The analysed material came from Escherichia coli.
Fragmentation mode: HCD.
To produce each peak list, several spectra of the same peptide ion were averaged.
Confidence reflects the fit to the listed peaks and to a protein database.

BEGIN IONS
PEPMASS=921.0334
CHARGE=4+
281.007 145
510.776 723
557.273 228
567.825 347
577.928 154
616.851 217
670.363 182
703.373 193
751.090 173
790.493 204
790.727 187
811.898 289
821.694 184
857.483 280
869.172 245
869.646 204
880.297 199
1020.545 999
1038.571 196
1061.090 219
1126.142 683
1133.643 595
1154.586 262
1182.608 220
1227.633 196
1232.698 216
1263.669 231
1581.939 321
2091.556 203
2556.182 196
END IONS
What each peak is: 1020.545 is b8; 510.776 is b8++; 1126.142 is y21++; 1133.643 is b9; 567.825 is y11-NH3++; 1581.939 is y15; 857.483 is b7; 557.273 is int(PVC[Carbamidomethyl]SL); 616.851 is b10++; 1232.698 is b10; 1038.571 is y10; 670.363 is int(PVC[Carbamidomethyl]SLI); 751.090 is y21+++
ID: RIVPDYLYLVVVPVC[Carbamidomethyl]SLILAVFLAHALIGPFGR - uncertain, 60%